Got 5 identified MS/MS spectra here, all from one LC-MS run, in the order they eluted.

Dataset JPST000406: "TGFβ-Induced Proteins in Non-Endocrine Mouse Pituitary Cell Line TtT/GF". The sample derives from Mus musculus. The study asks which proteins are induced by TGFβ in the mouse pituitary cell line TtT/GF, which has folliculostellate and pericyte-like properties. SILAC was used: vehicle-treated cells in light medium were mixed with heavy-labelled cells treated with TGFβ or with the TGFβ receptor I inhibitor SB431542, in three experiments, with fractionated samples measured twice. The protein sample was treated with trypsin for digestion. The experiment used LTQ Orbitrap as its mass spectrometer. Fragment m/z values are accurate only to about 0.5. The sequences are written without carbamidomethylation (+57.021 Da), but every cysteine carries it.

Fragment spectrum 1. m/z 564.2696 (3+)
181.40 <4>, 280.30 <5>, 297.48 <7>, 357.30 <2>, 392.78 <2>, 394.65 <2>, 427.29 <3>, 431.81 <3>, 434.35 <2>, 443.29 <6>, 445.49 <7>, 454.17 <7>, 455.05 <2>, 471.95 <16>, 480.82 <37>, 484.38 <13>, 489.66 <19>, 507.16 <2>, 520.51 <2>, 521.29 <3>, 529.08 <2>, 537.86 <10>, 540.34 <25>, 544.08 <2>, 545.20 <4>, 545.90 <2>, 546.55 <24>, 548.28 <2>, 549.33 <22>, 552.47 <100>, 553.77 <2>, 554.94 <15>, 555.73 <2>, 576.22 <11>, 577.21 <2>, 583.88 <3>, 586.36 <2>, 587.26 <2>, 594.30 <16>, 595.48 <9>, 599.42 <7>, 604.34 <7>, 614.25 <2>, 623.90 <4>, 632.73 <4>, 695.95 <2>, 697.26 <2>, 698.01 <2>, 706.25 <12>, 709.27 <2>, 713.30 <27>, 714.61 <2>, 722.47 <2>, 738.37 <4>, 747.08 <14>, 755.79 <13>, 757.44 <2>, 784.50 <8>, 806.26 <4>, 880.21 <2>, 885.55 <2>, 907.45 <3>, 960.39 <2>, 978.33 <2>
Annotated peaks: y(2) (280.30), y(3) (427.29), y(4) (484.38), y(5) (599.42), y(6) (713.30), y(7) (784.50), y(8) (885.55), y(8)(2+) (443.29), y(10)(2+) (549.33), b(6) (594.30), b(9) (907.45), b(10)(2+) (489.66), b(12)(2+) (604.34), b(14)(2+) (706.25), b(15)(2+) (755.79), y(10)-18(2+) (540.34), y(11)-18(2+) (583.88), b(10)-18(2+) (480.82), b(11)-18(2+) (537.86), b(15)-18(2+) (747.08)
Rank 1: HTGPNSPDTANDGFVR[Label:13C(6)], probability 0.99
Cleavages seen: 9 of 15 | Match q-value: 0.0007 | Observed mass: 1689.787 Da

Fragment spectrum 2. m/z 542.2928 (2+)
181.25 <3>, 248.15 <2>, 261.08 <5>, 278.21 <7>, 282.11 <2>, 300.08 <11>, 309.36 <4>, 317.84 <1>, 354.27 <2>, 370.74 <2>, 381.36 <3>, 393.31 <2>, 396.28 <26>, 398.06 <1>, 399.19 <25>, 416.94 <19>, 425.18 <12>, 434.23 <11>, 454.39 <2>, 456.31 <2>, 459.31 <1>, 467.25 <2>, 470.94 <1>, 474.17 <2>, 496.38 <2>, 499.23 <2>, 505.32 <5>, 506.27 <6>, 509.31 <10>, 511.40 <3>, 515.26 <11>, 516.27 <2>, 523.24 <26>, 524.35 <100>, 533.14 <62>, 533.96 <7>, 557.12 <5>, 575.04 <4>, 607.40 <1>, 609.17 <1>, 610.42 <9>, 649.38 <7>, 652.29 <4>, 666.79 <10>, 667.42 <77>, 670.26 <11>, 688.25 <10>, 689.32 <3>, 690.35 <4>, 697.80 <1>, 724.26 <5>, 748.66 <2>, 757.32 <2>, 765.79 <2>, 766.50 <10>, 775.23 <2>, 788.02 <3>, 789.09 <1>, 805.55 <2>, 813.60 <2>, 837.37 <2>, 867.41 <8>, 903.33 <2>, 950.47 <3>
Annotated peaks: y(1) (181.25), y(2) (309.36), y(3) (396.28), y(4) (509.31), y(5) (610.42), y(6) (667.42), y(7) (766.50), y(8)(2+) (434.23), b(5) (474.17), b(7) (688.25), b(9) (903.33), y(6)-18 (649.38), y(9)-18 (950.47), b(3)-18 (300.08), b(4)-18 (399.19), b(7)-18 (670.26), precursor-18(2+) (533.14), b(7)+i (689.32)
Rank 1: DTTVGTLSQR[Label:13C(6)], probability 0.99
Cleavages seen: 8 of 9 | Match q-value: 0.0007 | Protein match: 26S proteasome non-ATPase regulatory subunit 7 (Psmd7, P26516) | Organism: Mus musculus | Observed mass: 1082.571 Da

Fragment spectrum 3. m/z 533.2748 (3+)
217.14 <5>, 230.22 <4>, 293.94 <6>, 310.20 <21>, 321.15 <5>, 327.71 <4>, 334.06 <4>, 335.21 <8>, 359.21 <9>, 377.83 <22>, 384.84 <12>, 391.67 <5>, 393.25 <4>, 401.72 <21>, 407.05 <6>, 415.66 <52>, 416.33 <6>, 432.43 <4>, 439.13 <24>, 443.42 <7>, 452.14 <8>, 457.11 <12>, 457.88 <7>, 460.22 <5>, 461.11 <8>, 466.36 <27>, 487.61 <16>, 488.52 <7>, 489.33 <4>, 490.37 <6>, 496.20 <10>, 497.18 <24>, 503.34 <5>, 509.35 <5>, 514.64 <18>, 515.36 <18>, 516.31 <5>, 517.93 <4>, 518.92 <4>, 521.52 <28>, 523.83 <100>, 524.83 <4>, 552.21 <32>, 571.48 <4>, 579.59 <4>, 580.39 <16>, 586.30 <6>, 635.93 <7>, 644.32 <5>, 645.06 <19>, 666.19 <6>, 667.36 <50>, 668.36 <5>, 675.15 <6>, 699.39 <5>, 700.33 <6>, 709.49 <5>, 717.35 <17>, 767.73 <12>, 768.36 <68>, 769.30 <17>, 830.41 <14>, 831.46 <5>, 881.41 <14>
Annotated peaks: y(2) (310.20), y(3) (439.13), y(4) (552.21), y(5) (667.36), y(6) (768.36), y(6)(2+) (384.84), y(7) (881.41), b(5) (586.30), b(6) (717.35), b(6)(2+) (359.21), b(7) (830.41), b(7)(2+) (415.66), b(8)(2+) (466.36), b(9)(2+) (523.83), b(10)(2+) (580.39), b(11)(2+) (645.06), b(12)(2+) (709.49), b(4)-18 (497.18), y(5)+i (668.36), y(6)+i (769.30), b(7)+i (831.46)
Rank 1: NK[Label:13C(6)]HEAMITDLEER[Label:13C(6)], probability 0.99
Cleavages seen: 8 of 12 | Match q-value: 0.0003 | Protein match: Myosin-9 (Myh9, Q8VDD5) | Organism: Mus musculus | Observed mass: 1596.803 Da

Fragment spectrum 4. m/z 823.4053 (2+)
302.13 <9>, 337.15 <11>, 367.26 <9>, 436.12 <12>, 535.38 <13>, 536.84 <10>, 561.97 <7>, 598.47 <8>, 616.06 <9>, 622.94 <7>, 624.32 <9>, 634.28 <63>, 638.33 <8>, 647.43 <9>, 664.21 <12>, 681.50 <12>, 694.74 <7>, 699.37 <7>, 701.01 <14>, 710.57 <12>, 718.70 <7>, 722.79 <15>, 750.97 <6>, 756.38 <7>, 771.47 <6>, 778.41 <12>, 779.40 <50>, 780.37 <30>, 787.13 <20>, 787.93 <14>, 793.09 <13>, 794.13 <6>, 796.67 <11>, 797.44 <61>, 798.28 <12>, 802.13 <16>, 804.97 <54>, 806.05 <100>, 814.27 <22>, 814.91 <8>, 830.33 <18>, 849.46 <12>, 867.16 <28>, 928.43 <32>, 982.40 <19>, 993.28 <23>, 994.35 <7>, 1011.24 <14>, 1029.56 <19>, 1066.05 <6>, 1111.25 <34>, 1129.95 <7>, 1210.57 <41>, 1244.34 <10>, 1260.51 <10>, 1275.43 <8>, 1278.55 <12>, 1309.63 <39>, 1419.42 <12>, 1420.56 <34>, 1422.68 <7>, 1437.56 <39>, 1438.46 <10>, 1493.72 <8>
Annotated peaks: y(5) (647.43), y(7) (867.16), y(8) (982.40), y(9) (1111.25), y(10) (1210.57), y(11) (1309.63), y(12) (1437.56), b(3) (337.15), b(4) (436.12), b(5) (535.38), b(6) (664.21), b(7) (779.40), b(11) (1275.43), b(11)(2+) (638.33), b(12) (1422.68), b(13) (1493.72), y(7)-18 (849.46), precursor-18(2+) (814.27), b(7)+i (780.37), y(12)+i (1438.46)
Rank 1: AHQVVEDGYEFFAK[Label:13C(6)], probability 0.99
Cleavages seen: 10 of 13 | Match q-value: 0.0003 | Observed mass: 1644.796 Da

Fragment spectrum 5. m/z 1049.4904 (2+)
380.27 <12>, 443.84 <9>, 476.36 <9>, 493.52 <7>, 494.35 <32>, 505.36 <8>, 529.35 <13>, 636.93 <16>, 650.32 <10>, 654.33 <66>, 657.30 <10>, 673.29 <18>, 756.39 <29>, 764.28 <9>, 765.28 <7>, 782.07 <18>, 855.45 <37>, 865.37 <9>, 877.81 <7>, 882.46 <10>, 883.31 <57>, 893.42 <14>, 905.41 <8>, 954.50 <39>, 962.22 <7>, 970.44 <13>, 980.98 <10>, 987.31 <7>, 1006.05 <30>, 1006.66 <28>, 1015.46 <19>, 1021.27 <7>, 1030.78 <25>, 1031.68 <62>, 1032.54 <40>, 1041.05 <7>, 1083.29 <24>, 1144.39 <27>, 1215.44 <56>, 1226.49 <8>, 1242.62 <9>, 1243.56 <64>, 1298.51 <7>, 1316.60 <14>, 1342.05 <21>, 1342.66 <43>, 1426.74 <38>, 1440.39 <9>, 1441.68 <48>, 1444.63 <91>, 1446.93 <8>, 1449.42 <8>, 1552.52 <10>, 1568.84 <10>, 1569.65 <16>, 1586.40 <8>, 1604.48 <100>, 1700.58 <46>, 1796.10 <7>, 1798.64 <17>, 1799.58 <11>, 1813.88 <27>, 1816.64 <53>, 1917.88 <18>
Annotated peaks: y(4) (494.35), y(5) (654.33), y(6) (782.07), y(7) (883.31), y(8) (954.50), y(9) (1083.29), y(10) (1243.56), y(11) (1342.66), y(12) (1441.68), y(13) (1569.65), y(14) (1700.58), y(15) (1813.88), y(16)(2+) (980.98), b(4) (529.35), b(5) (657.30), b(6) (756.39), b(7) (855.45), b(8) (1015.46), b(9) (1144.39), b(10) (1215.44), b(11) (1316.60), b(12) (1444.63), b(13) (1604.48), b(15) (1816.64), b(16) (1917.88), y(4)-18 (476.36), y(6)-18 (764.28), y(7)-18 (865.37), y(10)-17 (1226.49), y(13)-17 (1552.52), b(3)-18 (380.27), b(11)-18 (1298.51), b(12)-18 (1426.74), b(15)-18 (1798.64), a(8) (987.31), b(15)-18+i (1799.58)
Rank 1: HFIMQVVCEATQCPDTR[Label:13C(6)], probability 0.99
Cleavages seen: 15 of 16 | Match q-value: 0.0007 | Protein match: Importin subunit beta-1 (Kpnb1, P70168) | Organism: Mus musculus | Observed mass: 2096.966 Da